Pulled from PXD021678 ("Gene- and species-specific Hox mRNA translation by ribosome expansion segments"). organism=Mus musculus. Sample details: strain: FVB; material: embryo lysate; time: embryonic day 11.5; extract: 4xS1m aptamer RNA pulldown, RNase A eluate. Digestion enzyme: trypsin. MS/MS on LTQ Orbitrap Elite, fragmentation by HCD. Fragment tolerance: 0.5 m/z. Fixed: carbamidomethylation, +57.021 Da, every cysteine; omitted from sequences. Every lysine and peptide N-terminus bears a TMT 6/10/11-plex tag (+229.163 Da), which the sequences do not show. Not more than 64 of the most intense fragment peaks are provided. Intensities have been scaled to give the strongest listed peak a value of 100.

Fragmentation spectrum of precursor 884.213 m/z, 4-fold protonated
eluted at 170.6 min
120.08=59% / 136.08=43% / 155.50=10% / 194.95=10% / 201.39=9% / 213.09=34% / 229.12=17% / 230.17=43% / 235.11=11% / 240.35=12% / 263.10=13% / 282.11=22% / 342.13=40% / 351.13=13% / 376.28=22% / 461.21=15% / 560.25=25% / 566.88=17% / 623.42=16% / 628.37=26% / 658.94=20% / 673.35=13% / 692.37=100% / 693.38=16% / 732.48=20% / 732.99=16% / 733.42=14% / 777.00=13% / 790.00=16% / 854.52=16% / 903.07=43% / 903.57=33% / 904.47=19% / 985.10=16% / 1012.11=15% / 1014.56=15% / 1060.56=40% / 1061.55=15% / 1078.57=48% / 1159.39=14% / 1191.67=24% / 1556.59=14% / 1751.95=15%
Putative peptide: LM(ox)SDPDSSIIDFYPEDFAIDLNGKK
Estimated confidence: confident, 99%
Mods: oxidation on M2; Formula: C151[13C]12H252N31[15N]3O50S; Calculated monoisotopic mass: 3532.8256 Da; Bonds covered: 11 of 24; Measured neutral mass: 3532.823 Da
What each peak is:
120.08=59% (Imm-F) / 136.08=43% (Imm-Y) / 155.50=10% (none) / 194.95=10% (none) / 201.39=9% (none) / 213.09=34% (none) / 229.12=17% (none) / 230.17=43% (none) / 235.11=11% (none) / 240.35=12% (none) / 263.10=13% (none) / 282.11=22% (none) / 342.13=40% (none) / 351.13=13% (none) / 376.28=22% (y1) / 461.21=15% (none) / 560.25=25% (none) / 566.88=17% (y6^2) / 623.42=16% (y7^2) / 628.37=26% (none) / 658.94=20% (y8^2) / 673.35=13% (none) / 692.37=100% (b4) / 693.38=16% (b4 13C) / 732.48=20% (y9^2) / 732.99=16% (none) / 733.42=14% (none) / 777.00=13% (none) / 790.00=16% (y10^2) / 854.52=16% (y11^2) / 903.07=43% (y12^2) / 903.57=33% (none) / 904.47=19% (none) / 985.10=16% (none) / 1012.11=15% (none) / 1014.56=15% (none) / 1060.56=40% (b8-H2O) / 1061.55=15% (b8-H2O 13C) / 1078.57=48% (b8) / 1159.39=14% (none) / 1191.67=24% (b9) / 1556.59=14% (none) / 1751.95=15% (none)